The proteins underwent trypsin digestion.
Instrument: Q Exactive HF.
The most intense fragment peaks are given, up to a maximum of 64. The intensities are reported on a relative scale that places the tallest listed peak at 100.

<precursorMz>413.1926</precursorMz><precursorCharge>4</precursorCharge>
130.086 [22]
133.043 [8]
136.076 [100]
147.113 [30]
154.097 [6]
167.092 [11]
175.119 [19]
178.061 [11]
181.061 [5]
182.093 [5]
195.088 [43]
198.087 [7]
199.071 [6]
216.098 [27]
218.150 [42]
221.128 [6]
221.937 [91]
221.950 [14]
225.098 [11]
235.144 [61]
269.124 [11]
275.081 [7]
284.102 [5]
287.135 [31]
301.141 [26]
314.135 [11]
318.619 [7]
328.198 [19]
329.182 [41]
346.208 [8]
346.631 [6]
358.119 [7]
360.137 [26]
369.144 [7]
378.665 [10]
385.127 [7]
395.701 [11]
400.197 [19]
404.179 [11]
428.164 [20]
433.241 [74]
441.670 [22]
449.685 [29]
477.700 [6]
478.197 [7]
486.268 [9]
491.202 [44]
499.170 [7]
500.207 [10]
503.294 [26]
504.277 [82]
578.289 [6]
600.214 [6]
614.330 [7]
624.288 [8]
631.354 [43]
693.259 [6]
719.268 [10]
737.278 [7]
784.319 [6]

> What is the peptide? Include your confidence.
#1 VYHSHC(cam)NTFASQAK (almost certain)

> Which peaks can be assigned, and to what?
y1-NH3 = 130.086, Imm-C(cam) = 133.043, Imm-Y = 136.076, y1 = 147.113, NT-H2O internal = 198.087, NT internal = 216.098, y2 = 218.150, HS internal = 225.098, a2 = 235.144, ASQ-H2O internal = 269.124, C(cam)N internal = 275.081, ASQ internal = 287.135, y3-H2O = 328.198, y3-NH3 = 329.182, y3 = 346.208, SHC(cam) internal = 385.127, b3 = 400.197, y4 = 433.241, b7 2+ = 449.685, y5-H2O = 486.268, b8-H2O 2+ = 491.202, SHC(cam)N internal = 499.170, b8 2+ = 500.207, y5 = 504.277, b5 = 624.288, b6 = 784.319

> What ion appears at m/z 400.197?
mz=400.197; ion=b3; description=the first 3 residues (VYH), charge 1+

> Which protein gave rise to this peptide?
Gibberellin receptor GID1L2 (KK1_007751, A0A151U6Y7), residues 95 to 108.

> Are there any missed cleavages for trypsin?
None were missed.

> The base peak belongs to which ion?
What appears at m/z 136.076 is Imm-Y, namely the immonium ion of tyrosine.